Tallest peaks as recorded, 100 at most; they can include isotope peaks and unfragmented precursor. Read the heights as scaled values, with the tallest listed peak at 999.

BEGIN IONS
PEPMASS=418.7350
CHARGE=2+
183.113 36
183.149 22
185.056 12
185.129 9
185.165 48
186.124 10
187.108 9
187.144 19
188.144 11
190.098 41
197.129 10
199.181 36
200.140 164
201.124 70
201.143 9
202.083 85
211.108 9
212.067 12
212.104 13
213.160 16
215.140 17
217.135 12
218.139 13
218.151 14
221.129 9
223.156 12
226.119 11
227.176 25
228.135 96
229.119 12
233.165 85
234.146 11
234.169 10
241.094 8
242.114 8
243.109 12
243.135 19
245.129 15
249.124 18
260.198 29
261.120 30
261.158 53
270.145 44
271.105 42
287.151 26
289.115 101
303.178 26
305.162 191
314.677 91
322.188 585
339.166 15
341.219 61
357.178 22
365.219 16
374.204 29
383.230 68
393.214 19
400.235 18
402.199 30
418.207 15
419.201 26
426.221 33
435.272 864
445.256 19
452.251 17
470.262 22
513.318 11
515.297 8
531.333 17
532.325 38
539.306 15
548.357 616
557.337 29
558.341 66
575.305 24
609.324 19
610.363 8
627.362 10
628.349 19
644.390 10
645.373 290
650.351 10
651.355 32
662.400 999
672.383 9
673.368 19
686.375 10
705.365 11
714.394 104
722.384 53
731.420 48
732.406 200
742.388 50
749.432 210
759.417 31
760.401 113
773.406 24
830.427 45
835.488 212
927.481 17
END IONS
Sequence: SSNLLFR (confidence 99%)
Formula: C37H61N11O11
Theoretical neutral mass: 835.4552 Da
Precursor mass error: +0.3 ppm
Matched intensity: 71%
Bonds covered: 5 of 6
Fragment annotation:
322.188 → y2
435.272 → y3
548.357 → y4
662.400 → y5
749.432 → y6
289.115 → b3
402.199 → b4
305.162 → y2-NH3
531.333 → y4-NH3
645.373 → y5-NH3
731.420 → y6-H2O
732.406 → y6-NH3
271.105 → b3-H2O
261.120 → a3
374.204 → a4
199.181 → int(LL-CO)
200.140 → int(NL-CO)
202.083 → int(SN)
227.176 → int(LL)
228.135 → int(NL)
233.165 → int(LF-CO)
261.158 → int(LF)
341.219 → int(NLL)
201.143 → int(NL-CO) isotope
234.169 → int(LF-CO) isotope

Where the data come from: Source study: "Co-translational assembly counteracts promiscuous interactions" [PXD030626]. Species sampled: Saccharomyces cerevisiae. Digestion: trypsin. Analysis was carried out on Orbitrap Fusion Lumos. Peaks come from MaxQuant's processed lists, in which most multiply charged fragments are given as 1+.